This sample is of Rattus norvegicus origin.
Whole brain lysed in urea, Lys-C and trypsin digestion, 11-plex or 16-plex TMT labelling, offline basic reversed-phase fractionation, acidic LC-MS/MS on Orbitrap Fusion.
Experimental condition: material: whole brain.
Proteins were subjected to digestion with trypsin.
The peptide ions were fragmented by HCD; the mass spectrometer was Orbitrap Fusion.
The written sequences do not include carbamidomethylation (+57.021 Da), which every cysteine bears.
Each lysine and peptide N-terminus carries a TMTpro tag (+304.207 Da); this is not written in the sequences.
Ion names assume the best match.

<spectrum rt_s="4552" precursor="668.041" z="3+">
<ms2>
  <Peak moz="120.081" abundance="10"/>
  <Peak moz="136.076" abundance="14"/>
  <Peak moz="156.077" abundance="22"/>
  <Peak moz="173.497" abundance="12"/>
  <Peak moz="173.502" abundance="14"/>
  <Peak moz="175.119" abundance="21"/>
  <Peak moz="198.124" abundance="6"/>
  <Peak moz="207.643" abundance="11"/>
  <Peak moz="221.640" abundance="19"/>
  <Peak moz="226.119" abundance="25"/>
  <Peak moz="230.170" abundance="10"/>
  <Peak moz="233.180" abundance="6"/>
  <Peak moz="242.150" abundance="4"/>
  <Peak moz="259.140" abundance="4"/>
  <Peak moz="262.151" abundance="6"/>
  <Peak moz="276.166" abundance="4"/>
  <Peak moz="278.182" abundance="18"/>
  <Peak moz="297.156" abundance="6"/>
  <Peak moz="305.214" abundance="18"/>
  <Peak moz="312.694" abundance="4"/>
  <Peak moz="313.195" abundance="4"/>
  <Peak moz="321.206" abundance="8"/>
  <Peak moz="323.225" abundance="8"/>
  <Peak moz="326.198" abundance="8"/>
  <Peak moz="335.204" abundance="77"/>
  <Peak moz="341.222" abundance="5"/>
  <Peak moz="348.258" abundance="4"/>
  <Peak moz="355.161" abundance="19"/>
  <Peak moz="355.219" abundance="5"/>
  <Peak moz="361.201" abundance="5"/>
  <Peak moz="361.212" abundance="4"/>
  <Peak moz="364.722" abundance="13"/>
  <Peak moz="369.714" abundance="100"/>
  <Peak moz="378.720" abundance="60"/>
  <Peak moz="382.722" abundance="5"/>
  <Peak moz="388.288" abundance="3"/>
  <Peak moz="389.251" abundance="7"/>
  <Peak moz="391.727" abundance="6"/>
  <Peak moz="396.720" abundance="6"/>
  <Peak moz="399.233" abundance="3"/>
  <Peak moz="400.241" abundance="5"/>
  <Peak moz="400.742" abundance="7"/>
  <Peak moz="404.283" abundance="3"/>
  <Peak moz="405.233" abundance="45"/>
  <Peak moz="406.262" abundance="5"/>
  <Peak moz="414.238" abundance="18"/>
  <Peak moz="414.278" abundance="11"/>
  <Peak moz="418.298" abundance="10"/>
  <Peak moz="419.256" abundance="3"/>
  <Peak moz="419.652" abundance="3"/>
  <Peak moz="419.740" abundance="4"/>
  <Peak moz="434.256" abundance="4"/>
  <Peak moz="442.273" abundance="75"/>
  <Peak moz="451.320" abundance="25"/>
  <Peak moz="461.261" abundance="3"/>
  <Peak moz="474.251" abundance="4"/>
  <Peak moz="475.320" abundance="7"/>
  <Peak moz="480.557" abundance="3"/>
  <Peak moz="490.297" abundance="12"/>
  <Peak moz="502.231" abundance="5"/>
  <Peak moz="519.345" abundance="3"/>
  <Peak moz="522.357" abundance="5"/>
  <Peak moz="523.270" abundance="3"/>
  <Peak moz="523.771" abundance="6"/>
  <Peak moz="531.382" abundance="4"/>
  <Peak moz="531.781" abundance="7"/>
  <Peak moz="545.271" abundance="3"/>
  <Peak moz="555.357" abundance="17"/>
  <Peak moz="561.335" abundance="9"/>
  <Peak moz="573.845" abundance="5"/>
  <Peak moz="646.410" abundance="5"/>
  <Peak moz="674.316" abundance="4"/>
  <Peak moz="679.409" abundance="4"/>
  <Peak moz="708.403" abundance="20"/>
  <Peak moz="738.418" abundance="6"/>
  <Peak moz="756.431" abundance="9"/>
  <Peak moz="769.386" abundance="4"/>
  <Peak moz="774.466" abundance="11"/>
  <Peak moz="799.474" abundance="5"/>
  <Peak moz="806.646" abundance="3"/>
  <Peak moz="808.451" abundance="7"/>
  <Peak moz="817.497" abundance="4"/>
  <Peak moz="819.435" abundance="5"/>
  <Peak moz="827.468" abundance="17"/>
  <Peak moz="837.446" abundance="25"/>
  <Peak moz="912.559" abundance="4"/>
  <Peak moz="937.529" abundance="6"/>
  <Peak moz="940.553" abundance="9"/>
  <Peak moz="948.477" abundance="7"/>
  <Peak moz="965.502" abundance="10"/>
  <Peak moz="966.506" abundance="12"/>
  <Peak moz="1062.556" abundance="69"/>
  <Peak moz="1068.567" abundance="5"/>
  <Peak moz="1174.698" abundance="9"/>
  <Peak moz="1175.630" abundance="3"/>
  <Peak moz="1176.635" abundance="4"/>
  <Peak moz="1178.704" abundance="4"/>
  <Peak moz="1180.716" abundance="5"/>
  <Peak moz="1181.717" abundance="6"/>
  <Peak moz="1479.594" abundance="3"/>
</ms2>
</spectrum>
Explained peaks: 175.12 = y(1) +R, 276.17 = y(2) +T, 389.25 = y(3) +L, 490.30 = y(4) +T, 561.34 = y(5) +A, 708.40 = y(6) +F, 837.45 = y(7) +E, 965.50 = y(8) +Q, 1062.56 = y(9) +P, 531.78 = y(9)²⁺, 442.27 = b(1) +H, 221.64 = b(1)²⁺, 555.36 = b(2) +L, 278.18 = b(2)²⁺, 335.20 = b(3)²⁺ +N, 756.43 = b(4) +S, 378.72 = b(4)²⁺, 827.47 = b(5) +A, 414.24 = b(5)²⁺, 940.55 = b(6) +L, 259.14 = y(2)-NH3, 819.44 = y(7)-H2O, 948.48 = y(8)-NH3, 474.25 = y(8)-H2O²⁺, 523.27 = y(9)-NH3²⁺, 326.20 = b(3)-H2O²⁺, 738.42 = b(4)-H2O, 369.71 = b(4)-H2O²⁺, 405.23 = b(5)-H2O²⁺, 414.28 = a(1), 799.47 = a(5), 912.56 = a(6), 198.12 = int(PQ-CO), 226.12 = int(PQ), 355.16 = int(PQE), 502.23 = int(PQEF), 674.32 = int(PQEFAT), 120.08 = imm(F), 305.21 = cleaved tag, 966.51 = y(8) iso1
Call: HLNSALPQEFATLTR, 99%
PTMs: only the fixed ones
Elemental formula: C83[13C]7H145N23[15N]2O26
Monoisotopic mass: 2001.0968 Da
Cleavages seen: 14 of 14
From protein: PTPRF interacting protein alpha 4 (Ppfia4, A0A8I5ZQL8)
Protein positions: 71-85
Species: Rattus norvegicus
Neutral mass: 2001.101 Da
Residues whose order the peaks leave open: none